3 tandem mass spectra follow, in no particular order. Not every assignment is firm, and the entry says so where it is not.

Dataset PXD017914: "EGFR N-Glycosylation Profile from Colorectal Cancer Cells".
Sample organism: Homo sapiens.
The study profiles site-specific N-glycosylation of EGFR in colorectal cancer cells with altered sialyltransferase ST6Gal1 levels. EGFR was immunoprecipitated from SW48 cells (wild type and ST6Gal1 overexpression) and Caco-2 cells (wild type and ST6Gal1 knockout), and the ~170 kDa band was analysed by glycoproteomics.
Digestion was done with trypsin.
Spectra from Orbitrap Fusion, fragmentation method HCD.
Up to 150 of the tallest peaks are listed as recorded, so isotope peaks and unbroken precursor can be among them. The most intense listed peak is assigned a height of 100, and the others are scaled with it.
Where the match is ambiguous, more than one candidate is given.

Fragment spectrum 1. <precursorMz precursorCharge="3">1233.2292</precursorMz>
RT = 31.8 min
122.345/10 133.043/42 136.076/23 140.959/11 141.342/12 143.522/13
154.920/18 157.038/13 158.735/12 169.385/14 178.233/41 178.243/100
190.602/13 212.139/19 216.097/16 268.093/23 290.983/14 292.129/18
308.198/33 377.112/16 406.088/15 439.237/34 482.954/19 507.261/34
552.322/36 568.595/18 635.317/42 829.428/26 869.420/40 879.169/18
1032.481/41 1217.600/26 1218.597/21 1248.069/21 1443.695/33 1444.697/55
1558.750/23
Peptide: DTC[+57.0215]PPLMLYNPTTYQMDVNPEGKYSFGATC[+57.0215]VK - about even
Fragment annotation: 133.04 (C(cam) immonium); 136.08 (Y immonium); 292.13 (int(SFG)); 308.20 (int(PPL)); 377.11 (b(3)+); 439.24 (int(PPLM)); 507.26 (y(4)+); 552.32 (int(PPLML)); 635.32 (y(6)+); 869.42 (y(8)+); 1032.48 (y(9)+); 1217.60 (y(11)+); 1218.60 (y(11)+ 13C); 1443.70 (y(13)+); 1444.70 (y(13)+ 13C)

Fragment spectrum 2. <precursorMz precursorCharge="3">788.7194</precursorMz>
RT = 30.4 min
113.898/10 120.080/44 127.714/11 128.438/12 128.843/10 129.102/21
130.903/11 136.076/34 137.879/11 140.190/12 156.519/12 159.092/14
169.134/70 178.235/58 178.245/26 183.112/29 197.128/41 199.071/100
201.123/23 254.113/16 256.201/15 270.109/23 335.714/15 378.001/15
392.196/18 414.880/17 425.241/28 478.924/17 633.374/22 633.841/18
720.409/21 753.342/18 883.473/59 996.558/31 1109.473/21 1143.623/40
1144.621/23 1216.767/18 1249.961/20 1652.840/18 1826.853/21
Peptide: DTAPVLDSDGSYFIYSKLNMK - highly likely
Modified residues: none
Formula: C106H162N24O35S
Mass error: +0.4 ppm
Fragment annotation: 120.08 (F immonium); 129.10 (y(1)-H2O+); 136.08 (Y immonium); 199.07 (b(2)-H2O+); 270.11 (b(3)-H2O+); 392.20 (y(3)+); 425.24 (int(PVLD)); 633.37 (y(5)+); 720.41 (y(6)+); 883.47 (y(7)+); 996.56 (y(8)+); 1143.62 (y(9)+); 1144.62 (y(9)+ 13C)

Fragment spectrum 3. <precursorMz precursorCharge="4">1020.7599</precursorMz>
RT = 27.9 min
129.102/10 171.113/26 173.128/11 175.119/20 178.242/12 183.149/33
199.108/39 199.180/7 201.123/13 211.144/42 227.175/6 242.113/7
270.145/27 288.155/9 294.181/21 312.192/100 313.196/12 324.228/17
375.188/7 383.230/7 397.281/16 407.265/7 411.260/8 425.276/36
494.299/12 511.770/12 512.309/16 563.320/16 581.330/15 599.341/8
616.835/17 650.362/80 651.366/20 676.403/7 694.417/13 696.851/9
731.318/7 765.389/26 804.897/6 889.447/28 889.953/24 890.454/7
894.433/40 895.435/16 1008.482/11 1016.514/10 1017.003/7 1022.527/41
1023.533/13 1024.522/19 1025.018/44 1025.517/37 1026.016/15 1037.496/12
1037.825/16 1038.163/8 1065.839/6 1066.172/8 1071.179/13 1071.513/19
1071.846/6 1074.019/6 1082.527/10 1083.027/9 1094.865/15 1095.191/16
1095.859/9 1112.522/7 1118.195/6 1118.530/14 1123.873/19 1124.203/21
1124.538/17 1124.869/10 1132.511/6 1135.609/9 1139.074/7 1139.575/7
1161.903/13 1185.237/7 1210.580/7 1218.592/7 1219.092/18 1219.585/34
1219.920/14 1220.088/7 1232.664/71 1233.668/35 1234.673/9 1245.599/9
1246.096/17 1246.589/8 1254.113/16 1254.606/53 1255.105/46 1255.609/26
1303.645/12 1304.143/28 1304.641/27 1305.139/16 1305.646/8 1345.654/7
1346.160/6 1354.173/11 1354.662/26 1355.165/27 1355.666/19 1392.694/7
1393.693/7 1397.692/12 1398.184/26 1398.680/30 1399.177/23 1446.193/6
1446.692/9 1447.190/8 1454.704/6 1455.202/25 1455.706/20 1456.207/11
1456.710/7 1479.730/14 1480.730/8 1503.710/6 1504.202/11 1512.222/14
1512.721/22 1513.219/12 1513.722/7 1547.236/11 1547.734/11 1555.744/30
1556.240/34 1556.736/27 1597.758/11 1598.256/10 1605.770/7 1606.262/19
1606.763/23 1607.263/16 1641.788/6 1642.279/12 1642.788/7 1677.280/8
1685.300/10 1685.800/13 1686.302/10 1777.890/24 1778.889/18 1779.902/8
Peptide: TPLLSSLSATSNNSTVAC[+57.0215]IDRNGLQSC[+57.0215]PIKEDSFLQR - almost certain
Modified residues: carbamidomethylation on C18 and carbamidomethylation on C27
Formula: C170H283N51O61S2
Mass error: +1.3 ppm
Species: Homo sapiens
Fragment annotation: 171.11 (a(2)+); 173.13 (int(LS-CO)); 175.12 (y(1)+); 183.15 (int(PL-CO)); 199.11 (b(2)+); 199.18 (int(LL-CO)); 201.12 (int(LS)); 211.14 (int(PL)); 227.18 (int(LL)); 270.15 (int(LSS-H2O)); 288.16 (int(LSS)); 294.18 (b(3)-H2O+); 312.19 (b(3)+); 313.20 (b(3)+ 13C); 324.23 (int(PLL)); 375.19 (int(SSLS)); 397.28 (a(4)+); 407.27 (b(4)-H2O+); 411.26 (int(PLLS)); 425.28 (b(4)+); 494.30 (b(5)-H2O+); 511.77 (y(8)++); 512.31 (b(5)+); 581.33 (b(6)-H2O+); 599.34 (b(6)+); 616.84 (y(10)++); 650.36 (y(5)+); 651.37 (y(5)+ 13C); 694.42 (b(7)-H2O+); 696.85 (y(11)++); 765.39 (y(6)+); 889.45 (y(15)++); 889.95 (y(15)++ 13C); 890.45 (y(15)++ 13C2); 894.43 (y(7)+); 895.44 (y(7)+ 13C); 1022.53 (y(8)+); 1023.53 (y(8)+ 13C); 1024.52 (y(17)++); 1025.02 (y(17)++ 13C); 1025.52 (y(17)++ 13C2); 1026.02 (y(17)++ 13C3); 1135.61 (y(9)+); 1218.59 (y(20)++); 1219.09 (y(20)++ 13C); 1219.59 (y(20)++ 13C2); 1220.09 (y(20)++ 13C3); 1232.66 (y(10)+); 1233.67 (y(10)+ 13C); 1234.67 (y(10)+ 13C2); 1245.60 (y(21)-NH3++); 1246.10 (y(21)-NH3++ 13C); 1246.59 (y(21)-NH3++ 13C2); 1254.11 (y(21)++); 1303.65 (y(22)++); 1304.14 (y(22)++ 13C); 1304.64 (y(22)++ 13C2); 1305.14 (y(22)++ 13C3); 1345.65 (y(23)-NH3++); 1346.16 (y(23)-NH3++ 13C); 1354.17 (y(23)++); 1392.69 (y(11)+); 1393.69 (y(11)+ 13C); 1397.69 (y(24)++); 1398.18 (y(24)++ 13C); 1398.68 (y(24)++ 13C2); 1399.18 (y(24)++ 13C3); 1446.19 (y(25)-NH3++); 1446.69 (y(25)-NH3++ 13C); 1447.19 (y(25)-NH3++ 13C2); 1454.70 (y(25)++); 1479.73 (y(12)+); 1480.73 (y(12)+ 13C); 1605.77 (y(28)++); 1606.26 (y(28)++ 13C); 1606.76 (y(28)++ 13C2); 1607.26 (y(28)++ 13C3); 1777.89 (y(15)+); 1778.89 (y(15)+ 13C); 1779.90 (y(15)+ 13C2)